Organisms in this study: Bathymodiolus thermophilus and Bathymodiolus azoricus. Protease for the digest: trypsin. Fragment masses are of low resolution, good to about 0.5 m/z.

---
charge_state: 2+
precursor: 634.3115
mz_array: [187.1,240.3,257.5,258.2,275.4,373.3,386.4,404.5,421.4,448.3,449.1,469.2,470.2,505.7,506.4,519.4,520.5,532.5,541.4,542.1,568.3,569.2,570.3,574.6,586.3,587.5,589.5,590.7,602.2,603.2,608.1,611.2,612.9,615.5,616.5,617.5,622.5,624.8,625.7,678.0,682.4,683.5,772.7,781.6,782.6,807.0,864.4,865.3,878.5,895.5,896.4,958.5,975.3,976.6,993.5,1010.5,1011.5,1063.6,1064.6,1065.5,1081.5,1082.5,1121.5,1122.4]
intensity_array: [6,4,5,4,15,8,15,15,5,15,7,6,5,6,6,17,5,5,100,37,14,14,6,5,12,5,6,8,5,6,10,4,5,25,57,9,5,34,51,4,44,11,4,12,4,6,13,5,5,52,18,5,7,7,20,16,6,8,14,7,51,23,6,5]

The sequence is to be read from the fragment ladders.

Precursor m/z = 634.3115, charge = 2+, neutral mass = 1266.608 Da.

Beginning at water plus a proton (19.018), read the y ions from the C-terminus:
y2 275.4: +256.4 = a mass that would fit K/Q + K/Q
y3 404.5: +129.1 = E
y4 519.4: +114.9 = D
y5 682.4: +163.0 = Y
y6 781.6: +99.2 = V
y7 895.5: +113.9 = N
y8 1010.5: +115.0 = D
y9 1081.5: +71.0 = A
From the final y ion to the whole peptide (MH+): 186.1 = a gap that could be W, or A + D, or E + G, or S + V

b-ion series, N-terminus onward, starting at 1.007 (a proton):
b? 187.1: +186.1 = a gap that could be W, or A + D, or E + G, or S + V
b? 373.3: +186.2 = a gap that could be W, or A + D, or E + G, or S + V
b? 586.3: +213.0 = a gap that could be G + R, or N + V
b? 864.4: +278.1 = a gap that could be D + Y, or F + M, or M + M(+15.99)
b? 993.5: +129.1 = E
b? 1121.5: +128.0 = K/Q
From the final b ion to the full peptide (MH+, water subtracted): 128.1 = K/Q

Combined: [186.1 Da]ADNVYDE(K/Q)(K/Q). These steps give only the mass of each gap.

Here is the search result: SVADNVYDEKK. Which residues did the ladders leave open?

186.1 = SV (calculated 186.100)
Calculated mass 1266.609 Da; observed 1266.608 Da.

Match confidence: 0.99
Interpreted peaks: 187.1 = b2, 240.3 = b3-18, 275.4 = y2, 373.3 = b4, 386.4 = y3-18, 404.5 = y3, 448.3 = y7(2+), 469.2 = b5-18, 519.4 = y4, 520.5 = y4 isotope, 541.4 = y9(2+), 568.3 = b6-18, 569.2 = b6-17, 570.3 = b6-17 isotope, 586.3 = b6, 587.5 = b6 isotope, 625.7 = p-18(2+), 682.4 = y5, 683.5 = y5 isotope, 781.6 = y6, 782.6 = y6 isotope, 864.4 = b8, 865.3 = b8 isotope, 878.5 = y7-17, 895.5 = y7, 896.4 = y7 isotope, 993.5 = b9, 1010.5 = y8, 1011.5 = y8 isotope, 1063.6 = y9-18, 1064.6 = y9-17, 1065.5 = y9-17 isotope, 1081.5 = y9, 1082.5 = y9 isotope, 1121.5 = b10, 1122.4 = b10 isotope